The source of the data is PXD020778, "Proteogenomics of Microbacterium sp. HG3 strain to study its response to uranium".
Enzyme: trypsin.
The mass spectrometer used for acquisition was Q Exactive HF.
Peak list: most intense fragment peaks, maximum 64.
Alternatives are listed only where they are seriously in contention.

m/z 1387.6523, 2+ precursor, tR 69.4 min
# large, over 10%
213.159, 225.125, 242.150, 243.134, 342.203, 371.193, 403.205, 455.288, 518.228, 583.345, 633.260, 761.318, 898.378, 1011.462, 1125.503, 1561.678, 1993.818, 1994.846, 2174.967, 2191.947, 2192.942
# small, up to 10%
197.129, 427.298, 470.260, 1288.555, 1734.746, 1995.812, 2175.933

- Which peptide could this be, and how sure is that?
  {"VIELQPTPYGDC[+57.0215]LYNLHQDDNNR": "99%"}

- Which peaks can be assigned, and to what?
  403.21 y3, 518.23 y4, 633.26 y5, 761.32 y6, 898.38 y7, 1011.46 y8, 1125.50 y9, 1561.68 y12, 2191.95 y18, 213.16 b2, 342.20 b3, 455.29 b4, 583.35 b5, 225.13 IE-H2O internal, 242.15 LQ internal, 243.13 IE internal, 371.19 ELQ internal